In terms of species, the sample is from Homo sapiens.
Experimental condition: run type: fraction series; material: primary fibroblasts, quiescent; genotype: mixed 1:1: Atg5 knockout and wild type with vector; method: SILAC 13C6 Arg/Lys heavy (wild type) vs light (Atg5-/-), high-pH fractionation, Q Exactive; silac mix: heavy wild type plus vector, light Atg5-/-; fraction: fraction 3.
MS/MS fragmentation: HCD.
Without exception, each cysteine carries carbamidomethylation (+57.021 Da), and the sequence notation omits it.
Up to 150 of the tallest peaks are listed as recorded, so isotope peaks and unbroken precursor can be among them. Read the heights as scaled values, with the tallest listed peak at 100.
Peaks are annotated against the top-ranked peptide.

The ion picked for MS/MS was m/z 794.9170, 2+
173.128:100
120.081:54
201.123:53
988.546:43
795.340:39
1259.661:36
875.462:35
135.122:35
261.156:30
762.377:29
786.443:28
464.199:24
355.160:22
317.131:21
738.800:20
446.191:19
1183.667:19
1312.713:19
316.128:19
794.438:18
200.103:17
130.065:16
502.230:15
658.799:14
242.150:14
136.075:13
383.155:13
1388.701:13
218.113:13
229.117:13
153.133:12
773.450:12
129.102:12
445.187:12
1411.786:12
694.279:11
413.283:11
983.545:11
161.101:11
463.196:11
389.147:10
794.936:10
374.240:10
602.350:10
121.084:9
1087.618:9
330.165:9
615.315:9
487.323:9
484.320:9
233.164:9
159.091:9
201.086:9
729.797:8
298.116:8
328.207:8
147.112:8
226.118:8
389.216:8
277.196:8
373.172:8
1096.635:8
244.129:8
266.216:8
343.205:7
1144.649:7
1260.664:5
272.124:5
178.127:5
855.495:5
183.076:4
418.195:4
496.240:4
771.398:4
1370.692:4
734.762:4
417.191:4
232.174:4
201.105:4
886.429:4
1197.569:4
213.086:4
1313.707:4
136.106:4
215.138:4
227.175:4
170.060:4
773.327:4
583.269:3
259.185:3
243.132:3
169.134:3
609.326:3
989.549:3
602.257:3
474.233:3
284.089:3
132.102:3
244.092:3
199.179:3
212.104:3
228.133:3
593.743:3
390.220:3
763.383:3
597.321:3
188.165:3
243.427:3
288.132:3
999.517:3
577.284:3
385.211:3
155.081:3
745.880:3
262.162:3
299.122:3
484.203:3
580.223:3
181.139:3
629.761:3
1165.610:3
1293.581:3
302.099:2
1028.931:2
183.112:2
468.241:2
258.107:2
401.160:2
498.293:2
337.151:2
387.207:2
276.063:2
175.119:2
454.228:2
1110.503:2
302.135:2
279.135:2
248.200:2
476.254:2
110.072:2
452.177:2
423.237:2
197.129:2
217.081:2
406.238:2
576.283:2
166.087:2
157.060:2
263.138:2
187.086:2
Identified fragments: 129.102 (y1-H2O), 147.112 (y1), 173.128 (a2), 183.112 (b2-H2O), 201.123 (b2), 244.129 (y2-NH3), 261.156 (y2), 272.124 (internal N[+0.9840]GV), 284.089 (internal EN[+0.9840]G-H2O), 302.099 (internal EN[+0.9840]G), 330.165 (b3), 374.240 (y3), 387.207 (internal LLC), 389.147 (internal LCD), 445.187 (b4), 484.203 (b5-H2O), 487.323 (y4), 502.230 (internal LLCD), 583.269 (b6-H2O), 602.350 (y5), 762.377 (y6), 763.383 (y6 13C), 875.462 (y7), 988.546 (y8), 989.549 (y8 13C), 1087.618 (y9), 1197.569 (b11-H2O), 1259.661 (y11), 1260.664 (y11 13C), 1370.692 (y12-H2O), 1388.701 (y12)
Matches:
  SLEN[+0.9840]GVLLCDLINK: 0.99
Modifications: deamidation on N4
Monoisotopic mass: 1587.8178 Da
Protein's organism: Homo sapiens
Neutral mass: 1587.819 Da